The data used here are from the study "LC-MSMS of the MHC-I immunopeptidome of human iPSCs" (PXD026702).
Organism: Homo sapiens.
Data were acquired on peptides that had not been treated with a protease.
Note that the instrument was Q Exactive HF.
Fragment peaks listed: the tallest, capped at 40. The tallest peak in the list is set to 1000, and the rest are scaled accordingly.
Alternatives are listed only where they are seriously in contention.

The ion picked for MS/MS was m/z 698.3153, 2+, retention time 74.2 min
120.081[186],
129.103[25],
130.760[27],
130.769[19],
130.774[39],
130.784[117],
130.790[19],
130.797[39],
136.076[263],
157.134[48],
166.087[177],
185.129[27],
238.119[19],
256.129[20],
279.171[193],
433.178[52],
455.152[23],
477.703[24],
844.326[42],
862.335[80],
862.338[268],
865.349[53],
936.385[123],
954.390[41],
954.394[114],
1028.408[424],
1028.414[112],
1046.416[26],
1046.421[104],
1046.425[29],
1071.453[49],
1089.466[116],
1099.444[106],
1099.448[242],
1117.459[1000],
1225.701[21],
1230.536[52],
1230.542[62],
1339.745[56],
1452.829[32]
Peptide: YPFHDSDPSALF (prob. 0.90)
Modified residues: none; Elemental formula: C66H86N14O20; Precursor mass error: +1.3 ppm; Explained intensity: 72%; Bonds covered: 4 of 11; From protein: Tribbles homolog 1 (TRIB1, Q96RU8); Precursor neutral mass: 1394.616 Da; Stretches of unproven order: Y1-D7, P8-S9
Fragment annotation:
y1: 166.087
y2: 279.171
b7: 862.338
b9: 1046.421
b10: 1117.459
b11: 1230.542
b7-H2O: 844.326
b9-H2O: 1028.408
b10-H2O: 1099.448
a10: 1089.466
internal AL-CO: 157.134
internal AL: 185.129
internal PSA-H2O: 238.119
internal PSA: 256.129
internal HDSD: 455.152
immonium F: 120.081
immonium Y: 136.076